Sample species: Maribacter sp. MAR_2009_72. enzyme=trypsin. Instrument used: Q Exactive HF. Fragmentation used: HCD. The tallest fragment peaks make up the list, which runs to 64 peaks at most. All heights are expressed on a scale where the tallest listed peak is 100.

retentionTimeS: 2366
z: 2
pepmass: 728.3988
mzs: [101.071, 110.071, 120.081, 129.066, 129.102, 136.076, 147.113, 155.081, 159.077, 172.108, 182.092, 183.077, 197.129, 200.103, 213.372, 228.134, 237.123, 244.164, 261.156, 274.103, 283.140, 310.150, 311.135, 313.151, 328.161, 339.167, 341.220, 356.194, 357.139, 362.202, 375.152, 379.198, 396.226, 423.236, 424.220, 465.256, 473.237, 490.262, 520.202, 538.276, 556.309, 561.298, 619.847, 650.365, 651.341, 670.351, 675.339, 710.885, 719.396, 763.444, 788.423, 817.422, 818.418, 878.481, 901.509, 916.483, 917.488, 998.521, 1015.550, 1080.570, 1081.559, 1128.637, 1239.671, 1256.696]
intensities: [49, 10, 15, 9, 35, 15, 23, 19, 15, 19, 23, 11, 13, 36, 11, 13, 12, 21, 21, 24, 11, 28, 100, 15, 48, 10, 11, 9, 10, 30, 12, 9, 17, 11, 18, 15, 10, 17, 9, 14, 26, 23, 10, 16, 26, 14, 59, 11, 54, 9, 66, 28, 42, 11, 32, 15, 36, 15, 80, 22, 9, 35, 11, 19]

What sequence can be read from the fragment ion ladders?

With m/z 728.3988 and charge 2+, the precursor has a neutral mass of 1454.783 Da.

y ladder (C-terminus first), start = water + proton (19.018):
y1 147.113: +128.095 = K
y2 261.156: +114.043 = N
y3 362.202: +101.046 = T
y4 490.262: +128.060 = Q
y5 561.298: +71.036 = A
y6 675.339: +114.041 = N
y7 788.423: +113.084 = L/I
y8 901.509: +113.086 = L/I
y9 1015.550: +114.041 = N
y10 1128.637: +113.087 = L/I
y11 1256.696: +128.059 = Q
Delta mass, final y ion to intact peptide (MH+): 199.09 = perhaps A + Q (order unknown)

For the b series, read from the N-terminus and start from a proton (1.007):
b2 200.103: +199.096 = perhaps A + Q (order unknown)
b3 328.161: +128.058 = Q

These steps get as far as [199.096 Da]QLNLLNAQTNK, leaving the gaps open. L is written for L/I.

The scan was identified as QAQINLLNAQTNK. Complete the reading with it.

QA accounts for the 199.096 gap (calc. 199.096).
The whole peptide comes to 1454.784 Da, against 1454.783 measured.

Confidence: confident
Assignments:
ion	m/z
a1	101.071
y1-H2O	129.102
y1	147.113
a2	172.108
b2-H2O	182.092
b2-NH3	183.077
b2	200.103
int IN	228.134
y2	261.156
b3-H2O	310.150
b3-NH3	311.135
b3	328.161
int INL	341.220
int QIN	356.194
y3	362.202
b4-H2O	423.236
b4-NH3	424.220
y4-NH3	473.237
y4	490.262
y10-NH3 2+	556.309
y5	561.298
y11-H2O 2+	619.847
b6-H2O	650.365
b6-NH3	651.341
y6	675.339
parent-H2O 2+	719.396
b7-H2O	763.444
y7	788.423
b8-NH3	878.481
y8	901.509
y9-NH3	998.521
y9	1015.550
y10	1128.637
y11-NH3	1239.671
y11	1256.696